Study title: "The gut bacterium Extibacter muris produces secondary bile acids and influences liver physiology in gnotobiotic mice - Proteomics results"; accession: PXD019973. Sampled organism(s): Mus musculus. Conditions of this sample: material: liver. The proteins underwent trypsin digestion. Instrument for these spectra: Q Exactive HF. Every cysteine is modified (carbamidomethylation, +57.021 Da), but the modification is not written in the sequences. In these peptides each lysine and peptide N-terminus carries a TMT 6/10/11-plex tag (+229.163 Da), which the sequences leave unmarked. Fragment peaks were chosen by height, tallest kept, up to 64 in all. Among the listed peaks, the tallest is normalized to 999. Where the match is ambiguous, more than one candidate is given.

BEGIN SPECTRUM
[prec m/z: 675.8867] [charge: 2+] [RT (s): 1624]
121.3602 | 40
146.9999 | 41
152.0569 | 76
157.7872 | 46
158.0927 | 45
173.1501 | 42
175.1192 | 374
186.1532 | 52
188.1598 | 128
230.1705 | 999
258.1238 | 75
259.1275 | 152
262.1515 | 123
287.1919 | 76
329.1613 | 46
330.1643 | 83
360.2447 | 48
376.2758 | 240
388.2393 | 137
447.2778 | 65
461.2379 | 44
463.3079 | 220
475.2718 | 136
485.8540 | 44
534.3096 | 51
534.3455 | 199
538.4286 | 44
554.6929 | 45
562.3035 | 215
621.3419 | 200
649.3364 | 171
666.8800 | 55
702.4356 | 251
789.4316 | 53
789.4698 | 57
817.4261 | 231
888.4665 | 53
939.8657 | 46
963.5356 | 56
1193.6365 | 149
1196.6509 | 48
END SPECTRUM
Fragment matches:
376.2758 → y1
463.3079 → y2
534.3455 → y3
702.4356 → y5
789.4698 → y6
963.5356 → y8
287.1919 → b1
388.2393 → b2
475.2718 → b3
562.3035 → b4
649.3364 → b5
817.4261 → b7
888.4665 → b8
360.2447 → a2
447.2778 → a3
534.3096 → a4
621.3419 → a5
789.4316 → a7
666.8800 → precursor-H2O++
230.1705 → tag ion
Best candidate: GTSSSPAASK - 0.99
PTMs: only the fixed ones | Molecular formula: C51[13C]8H101N13[15N]2O20 | Monoisotopic mass: 1349.7556 Da | Precursor mass error: +2.4 ppm | Explained intensity: 67% | Bonds covered: 8 of 9 | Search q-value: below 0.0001 | Taxon: Mus musculus | Measured neutral mass: 1349.759 Da | Order not fixed by the main ion series: P6-A7